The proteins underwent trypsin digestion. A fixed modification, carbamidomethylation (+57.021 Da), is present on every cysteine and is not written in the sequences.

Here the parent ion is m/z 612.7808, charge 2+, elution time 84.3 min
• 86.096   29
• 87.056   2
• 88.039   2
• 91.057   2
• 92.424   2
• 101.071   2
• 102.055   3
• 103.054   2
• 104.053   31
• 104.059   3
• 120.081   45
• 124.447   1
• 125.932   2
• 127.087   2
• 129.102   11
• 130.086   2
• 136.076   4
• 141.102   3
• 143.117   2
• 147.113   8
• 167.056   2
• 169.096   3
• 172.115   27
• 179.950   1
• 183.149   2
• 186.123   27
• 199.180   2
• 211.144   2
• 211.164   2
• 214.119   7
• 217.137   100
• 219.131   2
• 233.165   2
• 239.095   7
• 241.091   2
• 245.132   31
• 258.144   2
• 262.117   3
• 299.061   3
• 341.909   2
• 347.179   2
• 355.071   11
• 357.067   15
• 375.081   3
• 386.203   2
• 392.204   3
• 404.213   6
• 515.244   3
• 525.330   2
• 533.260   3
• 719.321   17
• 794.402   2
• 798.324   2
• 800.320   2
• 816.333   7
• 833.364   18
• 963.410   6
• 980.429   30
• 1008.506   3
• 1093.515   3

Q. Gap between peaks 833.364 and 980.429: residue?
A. Between the peaks lies a gap of 147.065, matching phenylalanine (F), for which the residue mass is 147.068.

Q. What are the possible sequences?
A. MLFNGEEQEK
Confidence: confident, 99%

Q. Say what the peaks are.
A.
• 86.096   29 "Imm-L/I"
• 87.056   2 "Imm-N"
• 88.039   2 "unknown"
• 91.057   2 "unknown"
• 92.424   2 "unknown"
• 101.071   2 "Imm-Q"
• 102.055   3 "Imm-E"
• 103.054   2 "unknown"
• 104.053   31 "Imm-M"
• 104.059   3 "unknown"
• 120.081   45 "Imm-F"
• 124.447   1 "unknown"
• 125.932   2 "unknown"
• 127.087   2 "unknown"
• 129.102   11 "y(1)-H2O"
• 130.086   2 "y(1)-NH3"
• 136.076   4 "unknown"
• 141.102   3 "unknown"
• 143.117   2 "unknown"
• 147.113   8 "y(1)"
• 167.056   2 "unknown"
• 169.096   3 "unknown"
• 172.115   27 "unknown"
• 179.950   1 "unknown"
• 183.149   2 "unknown"
• 186.123   27 "unknown"
• 199.180   2 "unknown"
• 211.144   2 "unknown"
• 211.164   2 "unknown"
• 214.119   7 "unknown"
• 217.137   100 "a(2)"
• 219.131   2 "unknown"
• 233.165   2 "unknown"
• 239.095   7 "unknown"
• 241.091   2 "unknown"
• 245.132   31 "b(2)"
• 258.144   2 "y(2)-H2O"
• 262.117   3 "int FN"
• 299.061   3 "unknown"
• 341.909   2 "unknown"
• 347.179   2 "unknown"
• 355.071   11 "unknown"
• 357.067   15 "unknown"
• 375.081   3 "unknown"
• 386.203   2 "y(3)-H2O"
• 392.204   3 "b(3)"
• 404.213   6 "y(3)"
• 515.244   3 "y(4)-H2O"
• 525.330   2 "unknown"
• 533.260   3 "y(4)"
• 719.321   17 "y(6)"
• 794.402   2 "unknown"
• 798.324   2 "unknown"
• 800.320   2 "unknown"
• 816.333   7 "y(7)-NH3"
• 833.364   18 "y(7)"
• 963.410   6 "y(8)-NH3"
• 980.429   30 "y(8)"
• 1008.506   3 "unknown"
• 1093.515   3 "y(9)"

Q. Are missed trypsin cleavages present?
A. None were missed.

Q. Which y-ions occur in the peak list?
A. y1, y3, y4, y6, y7, y8 and y9.